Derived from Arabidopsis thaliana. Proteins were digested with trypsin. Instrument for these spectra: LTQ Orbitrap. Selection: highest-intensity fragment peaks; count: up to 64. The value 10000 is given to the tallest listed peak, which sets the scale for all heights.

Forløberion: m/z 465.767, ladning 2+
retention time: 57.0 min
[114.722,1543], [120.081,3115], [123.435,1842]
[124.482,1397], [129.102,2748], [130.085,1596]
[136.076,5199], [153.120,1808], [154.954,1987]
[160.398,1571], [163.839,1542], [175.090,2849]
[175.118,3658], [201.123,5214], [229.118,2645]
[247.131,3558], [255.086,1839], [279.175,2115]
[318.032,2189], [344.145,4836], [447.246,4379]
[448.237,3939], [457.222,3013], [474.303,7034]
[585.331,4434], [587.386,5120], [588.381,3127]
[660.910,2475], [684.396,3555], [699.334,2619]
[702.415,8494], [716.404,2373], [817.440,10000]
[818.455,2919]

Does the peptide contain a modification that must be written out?
Modifications to report: none.

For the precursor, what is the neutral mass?
It comes to 929.519 Da, via (m/z − 1.00728) × 2.

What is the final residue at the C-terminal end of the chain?
It is arginine (R).

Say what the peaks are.
817.440: y7, 702.415: y6, 474.303: y4, 201.123: a2, 587.386: y5, 344.145: b3, 175.118: y1, 684.396: y6-H2O, 229.118: b2

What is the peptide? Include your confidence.
1) IDDIVTVR [99%]

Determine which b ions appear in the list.
b2 and b3.

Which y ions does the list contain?
y1, y4, y5, y6 and y7.

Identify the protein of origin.
T-complex protein 1 subunit delta (CCT4, Q9LV21), residues 529 to 536; number of other genes with the same peptide: 1.